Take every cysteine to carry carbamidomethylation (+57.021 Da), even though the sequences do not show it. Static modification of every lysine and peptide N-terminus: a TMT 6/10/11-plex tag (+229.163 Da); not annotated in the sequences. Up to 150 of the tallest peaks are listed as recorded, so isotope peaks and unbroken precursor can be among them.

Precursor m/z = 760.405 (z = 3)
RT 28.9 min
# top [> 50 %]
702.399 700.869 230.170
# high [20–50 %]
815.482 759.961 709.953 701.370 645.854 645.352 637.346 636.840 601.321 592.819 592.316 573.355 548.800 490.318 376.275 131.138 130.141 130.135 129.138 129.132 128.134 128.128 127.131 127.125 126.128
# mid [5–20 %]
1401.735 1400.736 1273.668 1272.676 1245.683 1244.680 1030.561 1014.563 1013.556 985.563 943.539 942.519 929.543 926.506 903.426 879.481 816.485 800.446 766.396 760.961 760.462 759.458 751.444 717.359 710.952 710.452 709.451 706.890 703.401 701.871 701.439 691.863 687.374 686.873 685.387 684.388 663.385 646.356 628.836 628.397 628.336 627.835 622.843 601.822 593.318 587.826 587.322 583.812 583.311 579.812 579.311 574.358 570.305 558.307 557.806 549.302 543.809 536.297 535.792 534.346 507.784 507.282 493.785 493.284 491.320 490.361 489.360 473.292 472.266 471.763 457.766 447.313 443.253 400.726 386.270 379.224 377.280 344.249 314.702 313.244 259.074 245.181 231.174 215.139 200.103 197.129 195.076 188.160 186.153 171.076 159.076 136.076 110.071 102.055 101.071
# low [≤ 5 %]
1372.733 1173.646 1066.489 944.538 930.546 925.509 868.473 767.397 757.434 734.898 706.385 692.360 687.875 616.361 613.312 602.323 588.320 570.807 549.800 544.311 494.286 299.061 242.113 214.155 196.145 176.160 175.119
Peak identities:
376.28,y1 +K
490.32,y2 +N
766.40,y4 +EM(ox)
879.48,y5 +I
583.31,y8++ +SAQ
386.27,b1 +R
628.40,b3 +LE
314.70,b3++
757.43,b4 +E
379.22,b4++
443.25,b6++ +AG
942.52,b7 +G
471.76,b7++
1013.56,b8 +A
507.28,b8++
557.81,b9++ +T
601.32,b10++ +S
1272.68,b11 +A
636.84,b11++
1400.74,b12 +Q
700.87,b12++
473.29,y2-NH3
573.36,y3-CH4SO
702.40,y4-CH4SO
815.48,y5-CH4SO
943.54,y6-CH4SO
717.36,y12-H2O++
868.47,b6-NH3
548.80,b9-H2O++
592.32,b10-H2O++
627.84,b11-H2O++
691.86,b12-H2O++
985.56,a8
1244.68,a11
1372.73,a12
101.07,Q immonium
102.06,E immonium
230.17,whole tag
126.13,reporter
127.13,reporter
127.13,reporter
128.13,reporter
128.13,reporter
129.13,reporter
129.14,reporter
130.14,reporter
130.14,reporter
131.14,reporter
231.17,whole tag isotope
377.28,y1 isotope
472.27,b7++ isotope
491.32,y2 isotope
507.78,b8++ isotope
549.30,b9-H2O++ isotope
549.80,b9-H2O++ 2nd isotope
558.31,b9++ isotope
574.36,y3-CH4SO isotope
583.81,y8++ isotope
592.82,b10-H2O++ isotope
593.32,b10-H2O++ 2nd isotope
601.82,b10++ isotope
602.32,b10++ 2nd isotope
628.34,b11-H2O++ isotope
628.84,b11-H2O++ 2nd isotope
637.35,b11++ isotope
692.36,b12-H2O++ isotope
701.37,b12++ isotope
701.87,b12++ 2nd isotope
703.40,y4-CH4SO isotope
767.40,y4 isotope
816.49,y5-CH4SO isotope
944.54,y6-CH4SO isotope
1014.56,b8 isotope
1245.68,a11 isotope
1401.74,b12 isotope
Putative peptide: RLEEAGGATSAQIEM(ox)NK, probability 99%
Calculated mass: 2278.1993 Da
Explained intensity: 68%
Bonds covered: 13 of 16
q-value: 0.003
Peptide ends: one end was not made by the enzyme

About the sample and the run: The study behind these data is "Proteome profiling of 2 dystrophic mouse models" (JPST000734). In terms of species, the sample is from Mus musculus. The sample: strain: C57BL/6 background; material: tibialis anterior muscle; health: mixed: healthy and Duchenne muscular dystrophy models; multiplexed genotypes: wild type, mdx, mdx52 (3 mice each); fraction: IEF fraction 64. The proteins underwent trypsin digestion. Data were collected with HCD fragmentation on Q Exactive.